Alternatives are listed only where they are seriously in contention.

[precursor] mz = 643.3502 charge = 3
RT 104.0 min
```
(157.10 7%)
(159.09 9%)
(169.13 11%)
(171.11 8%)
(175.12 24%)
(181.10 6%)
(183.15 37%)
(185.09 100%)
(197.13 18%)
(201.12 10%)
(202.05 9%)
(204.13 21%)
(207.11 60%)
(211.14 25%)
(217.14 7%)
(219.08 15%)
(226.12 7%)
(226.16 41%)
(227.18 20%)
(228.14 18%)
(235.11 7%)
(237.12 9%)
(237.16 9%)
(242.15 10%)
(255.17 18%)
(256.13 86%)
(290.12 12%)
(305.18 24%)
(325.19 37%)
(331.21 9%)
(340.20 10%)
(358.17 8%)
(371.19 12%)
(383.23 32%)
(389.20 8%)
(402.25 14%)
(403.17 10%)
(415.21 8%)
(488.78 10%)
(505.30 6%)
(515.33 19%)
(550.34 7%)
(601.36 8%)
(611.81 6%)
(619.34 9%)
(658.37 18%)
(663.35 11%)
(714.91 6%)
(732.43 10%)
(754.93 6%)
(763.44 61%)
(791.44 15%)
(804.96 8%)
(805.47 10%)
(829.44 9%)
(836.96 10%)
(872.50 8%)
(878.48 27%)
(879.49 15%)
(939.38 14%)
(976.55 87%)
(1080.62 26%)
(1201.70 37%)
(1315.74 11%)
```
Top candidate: [+42.0106]-AAAM[+15.9949]PINPKPFLNSLTGK (99%)
Modified residues: acetylation on the N-terminus and oxidation on M4; Molecular formula: C87H142N22O25S; Mass error: +2.6 ppm; Bonds covered: 13 of 17
Ions assigned:
y2 204.13
y3 305.18
y5 505.30
y6 619.34
y7 732.43
y8 879.49
y9 976.55
y9²⁺ 488.78
y11 1201.70
y11²⁺ 601.36
y12 1315.74
y12²⁺ 658.37
y13²⁺ 714.91
y14²⁺ 763.44
y15²⁺ 836.96
b2 185.09
b3 256.13
b4 403.17
y4-NH3²⁺ 201.12
y14-NH3²⁺ 754.93
y15-CH4SO²⁺ 804.96
b7-CH4SO 663.35
a2 157.10
a3 228.14
int. PI-CO 183.15
int. PI 211.14
int. AM[+15.9949] 219.08
int. PK 226.16
int. AAM[+15.9949] 290.12
int. PIN 325.19
int. PINPK 550.34

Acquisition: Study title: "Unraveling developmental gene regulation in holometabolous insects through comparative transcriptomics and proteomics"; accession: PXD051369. Origin (species): Bombyx mori. The sample: material: whole animal; time: pupa, day 3 post-pupation; stage: pupa. Digestion was done with trypsin. Acquisition details: instrument Orbitrap Exploris 480, fragmentation HCD.